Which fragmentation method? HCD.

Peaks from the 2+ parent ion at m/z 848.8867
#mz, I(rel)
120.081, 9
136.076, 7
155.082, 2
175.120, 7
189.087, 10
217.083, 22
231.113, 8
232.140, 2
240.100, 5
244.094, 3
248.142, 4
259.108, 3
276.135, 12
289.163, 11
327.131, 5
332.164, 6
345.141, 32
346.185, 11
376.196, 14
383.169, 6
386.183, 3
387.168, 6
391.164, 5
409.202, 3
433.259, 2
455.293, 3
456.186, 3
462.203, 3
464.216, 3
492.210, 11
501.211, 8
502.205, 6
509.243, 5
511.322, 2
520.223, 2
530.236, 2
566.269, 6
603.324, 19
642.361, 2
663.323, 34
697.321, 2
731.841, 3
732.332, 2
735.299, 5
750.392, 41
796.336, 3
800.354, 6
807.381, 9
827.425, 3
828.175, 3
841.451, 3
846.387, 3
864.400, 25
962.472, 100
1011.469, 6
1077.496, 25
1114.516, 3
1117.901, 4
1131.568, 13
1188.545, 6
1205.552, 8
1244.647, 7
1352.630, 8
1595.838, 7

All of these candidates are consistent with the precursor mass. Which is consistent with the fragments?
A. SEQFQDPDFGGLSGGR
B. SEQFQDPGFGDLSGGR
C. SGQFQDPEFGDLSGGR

Chosen: A (SEQFQDPDFGGLSGGR). b and y ions matched in the spectrum: 14 for A, 12 for B and 4 for C.

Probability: 99%
Peak identities:
m/z 175.120: y1
m/z 232.140: y2
m/z 289.163: y3
m/z 376.196: y4
m/z 603.324: y7
m/z 750.392: y8
m/z 962.472: y10
m/z 1077.496: y11
m/z 1205.552: y12
m/z 1352.630: y13
m/z 217.083: b2
m/z 345.141: b3
m/z 492.210: b4
m/z 735.299: b6
m/z 731.841: y14-H2O²⁺
m/z 732.332: y14-NH3²⁺
m/z 327.131: b3-H2O
m/z 189.087: a2
m/z 464.216: a4
m/z 244.094: int. QD
m/z 248.142: int. QF-CO
m/z 276.135: int. QF
m/z 391.164: int. FQD
m/z 120.081: Imm-F